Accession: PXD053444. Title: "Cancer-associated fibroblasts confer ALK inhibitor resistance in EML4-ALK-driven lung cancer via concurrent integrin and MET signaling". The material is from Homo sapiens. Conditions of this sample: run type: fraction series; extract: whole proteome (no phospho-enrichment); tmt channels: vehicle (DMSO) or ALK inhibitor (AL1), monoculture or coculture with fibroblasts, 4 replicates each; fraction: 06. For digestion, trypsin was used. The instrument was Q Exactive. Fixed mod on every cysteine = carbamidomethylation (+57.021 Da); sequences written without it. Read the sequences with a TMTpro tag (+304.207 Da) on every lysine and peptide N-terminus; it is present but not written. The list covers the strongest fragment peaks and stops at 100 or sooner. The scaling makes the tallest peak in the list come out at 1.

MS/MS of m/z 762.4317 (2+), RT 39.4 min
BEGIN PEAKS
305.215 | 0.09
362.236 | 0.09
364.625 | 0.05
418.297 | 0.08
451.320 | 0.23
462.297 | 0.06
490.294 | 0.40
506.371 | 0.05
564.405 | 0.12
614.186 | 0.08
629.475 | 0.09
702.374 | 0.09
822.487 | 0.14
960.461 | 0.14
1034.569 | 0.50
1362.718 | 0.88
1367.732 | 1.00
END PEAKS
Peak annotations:
451.320: y1
564.405: y2
822.487: y4
1034.569: y6
362.236: b1
490.294: b2
702.374: b4
960.461: b6
462.297: a2
305.215: whole tag
Likeliest peptide: GQPDEELK
P(correct): 0.85
PTMs: only the fixed ones | Monoisotopic mass: 1522.8488 Da | Error: +0.0 ppm | Explained intensity: 45% | Bonds covered: 5 of 7 | Precursor neutral mass: 1522.849 Da | Order not fixed by the main ion series: P3-D4